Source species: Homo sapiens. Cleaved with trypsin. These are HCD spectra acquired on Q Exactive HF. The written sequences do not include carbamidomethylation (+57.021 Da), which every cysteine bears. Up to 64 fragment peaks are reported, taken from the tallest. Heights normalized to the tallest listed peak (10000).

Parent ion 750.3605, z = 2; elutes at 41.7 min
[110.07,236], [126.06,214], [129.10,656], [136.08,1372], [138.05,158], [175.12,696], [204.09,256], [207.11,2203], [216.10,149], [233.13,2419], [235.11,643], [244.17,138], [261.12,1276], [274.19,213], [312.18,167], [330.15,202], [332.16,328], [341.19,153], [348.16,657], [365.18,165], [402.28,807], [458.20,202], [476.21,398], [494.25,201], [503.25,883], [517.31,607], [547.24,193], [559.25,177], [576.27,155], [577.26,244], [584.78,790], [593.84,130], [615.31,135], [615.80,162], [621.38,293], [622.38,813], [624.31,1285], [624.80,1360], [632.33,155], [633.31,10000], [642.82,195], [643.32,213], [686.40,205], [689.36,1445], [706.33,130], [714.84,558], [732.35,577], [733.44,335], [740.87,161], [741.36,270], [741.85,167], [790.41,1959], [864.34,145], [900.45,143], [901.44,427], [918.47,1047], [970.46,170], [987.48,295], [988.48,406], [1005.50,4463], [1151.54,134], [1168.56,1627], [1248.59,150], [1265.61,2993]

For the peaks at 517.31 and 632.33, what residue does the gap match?
Here the gap is 115.02, a match for aspartate (D) with its residue mass of 115.03.

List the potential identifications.
1. AYPYSQTGDDKVR (confident)

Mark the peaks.
136.08: Y immonium | 175.12: y1 | 207.11: a2 | 216.10: internal SQ | 233.13: internal YP-CO | 235.11: b2 | 261.12: internal YP | 274.19: y2 | 330.15: internal PYS-H2O | 332.16: b3 | 348.16: internal PYS | 402.28: y3 | 476.21: internal PYSQ | 494.25: y9-H2O^2 | 503.25: y9^2 | 517.31: y4 | 576.27: y10-NH3^2 | 577.26: internal PYSQT | 584.78: y10^2 | 615.31: y5-NH3 | 624.31: y11-H2O^2 | 624.80: y11-NH3^2 | 632.33: y5 | 633.31: y11^2 | 689.36: y6 | 706.33: y12-NH3^2 | 714.84: y12^2 | 741.36: precursor-H2O^2 | 741.85: precursor-NH3^2 | 790.41: y7 | 900.45: y8-H2O | 901.44: y8-NH3 | 918.47: y8 | 987.48: y9-H2O | 988.48: y9-NH3 | 1005.50: y9 | 1151.54: y10-NH3 | 1168.56: y10 | 1248.59: y11-NH3 | 1265.61: y11